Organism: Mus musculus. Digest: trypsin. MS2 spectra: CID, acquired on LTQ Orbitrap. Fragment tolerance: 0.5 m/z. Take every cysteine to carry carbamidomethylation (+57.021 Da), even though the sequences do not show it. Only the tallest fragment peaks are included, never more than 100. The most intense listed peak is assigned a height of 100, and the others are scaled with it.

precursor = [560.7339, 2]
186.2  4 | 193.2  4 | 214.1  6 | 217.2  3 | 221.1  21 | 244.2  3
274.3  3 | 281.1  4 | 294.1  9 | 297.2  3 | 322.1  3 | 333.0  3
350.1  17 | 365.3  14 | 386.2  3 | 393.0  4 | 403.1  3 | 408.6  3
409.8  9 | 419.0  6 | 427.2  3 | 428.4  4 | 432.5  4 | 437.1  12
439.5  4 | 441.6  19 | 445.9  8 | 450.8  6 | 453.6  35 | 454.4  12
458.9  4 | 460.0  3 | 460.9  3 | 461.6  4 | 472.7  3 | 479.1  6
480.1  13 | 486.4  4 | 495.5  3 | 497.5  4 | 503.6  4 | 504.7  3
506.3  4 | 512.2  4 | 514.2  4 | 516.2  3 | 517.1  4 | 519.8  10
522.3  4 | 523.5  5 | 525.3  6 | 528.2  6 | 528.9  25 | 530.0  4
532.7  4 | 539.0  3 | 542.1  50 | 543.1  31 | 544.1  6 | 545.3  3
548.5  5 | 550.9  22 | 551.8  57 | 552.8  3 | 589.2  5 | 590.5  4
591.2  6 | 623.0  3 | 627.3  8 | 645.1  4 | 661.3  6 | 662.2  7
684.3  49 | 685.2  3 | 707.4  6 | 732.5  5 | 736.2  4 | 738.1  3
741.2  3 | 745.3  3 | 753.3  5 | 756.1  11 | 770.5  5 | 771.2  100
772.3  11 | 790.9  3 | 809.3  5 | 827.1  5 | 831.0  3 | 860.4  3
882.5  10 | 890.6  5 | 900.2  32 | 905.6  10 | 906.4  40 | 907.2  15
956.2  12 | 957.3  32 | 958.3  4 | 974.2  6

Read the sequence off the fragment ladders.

With a charge of 2+, the precursor at m/z 560.7339 amounts to 1119.453 Da as a neutral molecule.

The y ions, taken from the C-terminus, build up from water plus a proton (19.018):
y2 294.1: +275.1 = a gap that could be C(+57.02) + D, or F + K/Q, or K/Q + M(+15.99)
y3 365.3: +71.2 = A
y4 480.1: +114.8 = D
y6 684.3: +204.2 = a gap that could be F + G, or G + M(+15.99)
y7 771.2: +86.9 = S
y8 900.2: +129.0 = E
y9 957.3: +57.1 = G
How far from the last y ion to MH+? 163.2 = Y

b ions in order from the N-terminus, measured from a proton (1.007):
b2 221.1: +220.1 = a gap that could be G + Y
b3 350.1: +129.0 = E
b4 437.1: +87.0 = S
b ion 756.1: +319.0 = a gap that could be R + Y
b ion 827.1: +71.0 = A
b ion 974.2: +147.1 = F
Mass difference, last b ion to MH+ minus H2O: 128.2 = K/Q

Combined: YGES<gap 204.2>DAF(K/Q). These steps give only the mass of each gap.

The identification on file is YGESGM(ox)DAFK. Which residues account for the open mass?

Gap 204.2 -> GM(ox) (204.057)
Total: 1119.454 Da calculated, 1119.453 Da from the precursor.

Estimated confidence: confident
Annotation: b2 221.1, y2 294.1, a3 322.1, b3 350.1, y3 365.3, b4-H2O 419.0, b4 437.1, y8-H2O++ 441.6, y4 480.1, precursor-H2O++ 551.8, y6 684.3, y6 iso1 685.2, b7-H2O 738.1, y7-H2O 753.3, b7 756.1, y7 771.2, y7 iso1 772.3, b8-H2O 809.3, b8 827.1, y8 900.2, b9-H2O 956.2, y9 957.3, y9 iso1 958.3, b9 974.2